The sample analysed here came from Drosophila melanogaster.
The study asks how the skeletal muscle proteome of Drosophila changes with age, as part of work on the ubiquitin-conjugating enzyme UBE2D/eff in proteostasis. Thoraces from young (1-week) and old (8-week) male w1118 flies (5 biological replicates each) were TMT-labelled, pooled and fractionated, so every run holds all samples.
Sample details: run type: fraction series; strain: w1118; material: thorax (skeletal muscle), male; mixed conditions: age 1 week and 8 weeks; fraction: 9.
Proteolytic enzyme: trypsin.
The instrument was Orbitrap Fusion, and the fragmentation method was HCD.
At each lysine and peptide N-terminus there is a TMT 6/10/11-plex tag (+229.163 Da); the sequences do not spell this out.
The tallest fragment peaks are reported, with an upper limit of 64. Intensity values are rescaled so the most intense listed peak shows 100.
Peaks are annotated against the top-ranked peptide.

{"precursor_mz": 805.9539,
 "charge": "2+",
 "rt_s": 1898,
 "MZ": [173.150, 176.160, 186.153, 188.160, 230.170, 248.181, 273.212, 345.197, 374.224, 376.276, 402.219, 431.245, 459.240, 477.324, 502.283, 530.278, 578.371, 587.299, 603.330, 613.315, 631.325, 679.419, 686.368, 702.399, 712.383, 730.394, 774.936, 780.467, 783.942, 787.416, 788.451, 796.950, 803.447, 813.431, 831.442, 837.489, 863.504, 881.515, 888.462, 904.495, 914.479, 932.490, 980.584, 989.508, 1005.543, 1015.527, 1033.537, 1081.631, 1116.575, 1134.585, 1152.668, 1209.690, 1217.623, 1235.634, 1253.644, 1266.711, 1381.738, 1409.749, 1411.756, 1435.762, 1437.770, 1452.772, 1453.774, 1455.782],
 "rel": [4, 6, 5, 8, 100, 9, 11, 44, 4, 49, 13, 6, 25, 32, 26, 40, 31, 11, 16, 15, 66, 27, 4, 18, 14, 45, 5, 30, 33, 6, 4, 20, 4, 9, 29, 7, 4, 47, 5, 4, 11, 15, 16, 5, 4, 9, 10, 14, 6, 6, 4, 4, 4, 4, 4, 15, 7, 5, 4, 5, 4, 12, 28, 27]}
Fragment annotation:
376.276 → y1
477.324 → y2
578.371 → y3
679.419 → y4
780.467 → y5
881.515 → y6
980.584 → y7
1081.631 → y8
1152.668 → y9
1209.690 → y10
1266.711 → y11
345.197 → b1
402.219 → b2
459.240 → b3
530.278 → b4
631.325 → b5
730.394 → b6
831.442 → b7
932.490 → b8
1033.537 → b9
1134.585 → b10
1235.634 → b11
863.504 → y6-H2O
613.315 → b5-H2O
712.383 → b6-H2O
813.431 → b7-H2O
914.479 → b8-H2O
1015.527 → b9-H2O
1116.575 → b10-H2O
1217.623 → b11-H2O
374.224 → a2
431.245 → a3
502.283 → a4
603.330 → a5
702.399 → a6
803.447 → a7
904.495 → a8
1005.543 → a9
796.950 → prec-H2O 2+
230.170 → cleaved tag
Hits:
1) DGGATVTTTTTK (prob. 99%)
Monoisotopic mass: 1609.8929 Da | Precursor mass error: +0.2 ppm | Intensity explained: 79% | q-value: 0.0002 | Residues the ladder does not order: none